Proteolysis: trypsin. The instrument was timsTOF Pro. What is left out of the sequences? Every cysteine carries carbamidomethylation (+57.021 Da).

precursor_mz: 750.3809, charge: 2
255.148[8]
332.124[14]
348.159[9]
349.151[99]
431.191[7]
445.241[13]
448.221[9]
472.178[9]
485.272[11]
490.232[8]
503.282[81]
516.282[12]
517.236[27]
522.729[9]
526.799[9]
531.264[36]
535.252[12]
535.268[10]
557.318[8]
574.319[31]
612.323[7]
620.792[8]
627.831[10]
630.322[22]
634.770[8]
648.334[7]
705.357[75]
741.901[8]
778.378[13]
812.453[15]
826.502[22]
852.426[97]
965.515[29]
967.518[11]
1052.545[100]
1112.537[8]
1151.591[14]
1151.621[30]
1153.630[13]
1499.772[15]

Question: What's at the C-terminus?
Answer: Lysine, K.

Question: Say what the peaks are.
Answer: 503.282 [y5], 574.319 [y6], 705.357 [y7], 852.426 [y8], 965.515 [y9], 1052.545 [y10], 1151.621 [y11], 349.151 [b3], 448.221 [b4], 535.252 [b5], 648.334 [b6], 485.272 [y5-H2O], 332.124 [b3-NH3], 431.191 [b4-NH3], 517.236 [b5-H2O], 630.322 [b6-H2O], 778.378 [b7-NH3]

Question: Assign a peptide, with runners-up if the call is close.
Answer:
1. NAYVSIFMAPSTAK (firm)